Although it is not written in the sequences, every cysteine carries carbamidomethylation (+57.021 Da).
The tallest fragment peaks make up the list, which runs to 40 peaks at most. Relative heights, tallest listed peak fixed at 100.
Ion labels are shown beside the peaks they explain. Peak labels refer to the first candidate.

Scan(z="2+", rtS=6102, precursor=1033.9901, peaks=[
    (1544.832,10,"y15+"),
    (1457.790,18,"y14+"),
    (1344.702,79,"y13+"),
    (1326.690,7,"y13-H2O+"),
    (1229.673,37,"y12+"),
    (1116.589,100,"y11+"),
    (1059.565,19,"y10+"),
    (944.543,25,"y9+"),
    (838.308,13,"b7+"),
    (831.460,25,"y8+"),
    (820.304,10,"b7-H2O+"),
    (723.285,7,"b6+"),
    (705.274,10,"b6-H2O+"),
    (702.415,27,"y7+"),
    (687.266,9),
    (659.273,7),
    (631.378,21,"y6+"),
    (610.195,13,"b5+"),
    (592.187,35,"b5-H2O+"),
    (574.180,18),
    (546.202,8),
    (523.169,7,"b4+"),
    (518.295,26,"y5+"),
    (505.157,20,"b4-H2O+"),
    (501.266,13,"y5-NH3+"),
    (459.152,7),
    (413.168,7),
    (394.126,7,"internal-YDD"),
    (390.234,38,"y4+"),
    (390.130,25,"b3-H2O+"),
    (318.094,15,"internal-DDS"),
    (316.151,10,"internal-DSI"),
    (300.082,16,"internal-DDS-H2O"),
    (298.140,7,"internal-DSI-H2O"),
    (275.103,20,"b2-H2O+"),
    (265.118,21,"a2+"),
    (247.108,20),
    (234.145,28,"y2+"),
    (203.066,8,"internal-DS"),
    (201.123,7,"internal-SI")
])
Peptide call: EYDDSIDLGDIEALQGVSK [99%]
Modified residues: none | Share of listed intensity explained: 90% | Bonds covered: 13 of 18 | Protein's organism: Bacillus subtilis | Precursor neutral mass: 2065.966 Da | Stretches of unproven order: E1-D4, G16-V17, S18-K19

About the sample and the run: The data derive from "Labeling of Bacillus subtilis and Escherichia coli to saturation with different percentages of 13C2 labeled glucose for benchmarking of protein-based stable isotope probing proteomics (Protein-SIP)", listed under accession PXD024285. Organisms in this study: Escherichia coli and Bacillus subtilis subsp. subtilis 6051-HGW. Experimental condition: strain: ATCC 6051; material: cells; medium: Bacillus minimal medium with glucose; treatment: glucose-2-13C labeling; dose: 0% 13C2 glucose (natural abundance). Protease for the digest: trypsin. Precursors were fragmented using HCD; instrument: Q Exactive Plus.